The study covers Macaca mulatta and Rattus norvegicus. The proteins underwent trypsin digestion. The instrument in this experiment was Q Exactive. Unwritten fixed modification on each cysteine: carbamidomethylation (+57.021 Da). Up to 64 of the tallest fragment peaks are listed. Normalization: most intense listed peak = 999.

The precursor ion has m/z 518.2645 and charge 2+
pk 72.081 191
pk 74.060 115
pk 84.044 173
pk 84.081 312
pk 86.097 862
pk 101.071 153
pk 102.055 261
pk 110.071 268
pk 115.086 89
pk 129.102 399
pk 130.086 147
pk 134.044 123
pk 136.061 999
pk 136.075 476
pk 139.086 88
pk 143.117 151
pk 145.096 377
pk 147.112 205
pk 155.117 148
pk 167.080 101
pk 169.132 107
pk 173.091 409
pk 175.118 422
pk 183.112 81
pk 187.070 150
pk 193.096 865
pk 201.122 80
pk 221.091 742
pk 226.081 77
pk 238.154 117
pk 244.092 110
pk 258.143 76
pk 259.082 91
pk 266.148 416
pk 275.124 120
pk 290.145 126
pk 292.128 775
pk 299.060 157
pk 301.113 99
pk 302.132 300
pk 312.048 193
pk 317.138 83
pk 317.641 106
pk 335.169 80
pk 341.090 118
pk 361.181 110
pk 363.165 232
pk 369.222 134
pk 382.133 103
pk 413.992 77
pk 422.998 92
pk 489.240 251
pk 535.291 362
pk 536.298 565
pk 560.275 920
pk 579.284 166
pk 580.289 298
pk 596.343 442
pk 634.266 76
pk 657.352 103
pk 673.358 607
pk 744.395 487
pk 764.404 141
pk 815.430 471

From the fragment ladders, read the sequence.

From precursor m/z 518.2645 and charge 2+, the neutral mass comes to 1034.514 Da.

y ions, from the C-terminus, starting at water plus a proton (19.018):
y1 175.118: +156.100 = R
y2 290.145: +115.027 = D
y3 361.181: +71.036 = A
y4 489.240: +128.059 = Q
y5 560.275: +71.035 = A
y6 673.358: +113.083 = L/I
y7 744.395: +71.037 = A
y8 815.430: +71.035 = A
How far from the last y ion to MH+? 220.09 = a gap (could be G + Y, in either order)

The b ladder begins at 1.007 (a proton) and is read from the N-terminus:
b2 221.091: +220.084 = a gap (could be G + Y, in either order)
b3 292.128: +71.037 = A
b4 363.165: +71.037 = A

The steps fix (220.084 Da)AALAQADR, where a mass stands for residues that they leave open. Mass does not tell L from I, so L stands for either.

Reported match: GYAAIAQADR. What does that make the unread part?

GY weighs 220.085, for the gap of 220.084.
The peptide's calculated mass is 1034.515 Da.

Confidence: 0.99
Annotated peaks: imm Q-17 84.044; imm L/I 86.097; imm Q 101.071; imm Y 136.075; y1 175.118; int(AD) 187.070; a2 193.096; b2 221.091; y2 290.145; b3 292.128; a4 335.169; y3 361.181; b4 363.165; y4 489.240; y5 560.275; y6 673.358; y7 744.395; y8 815.430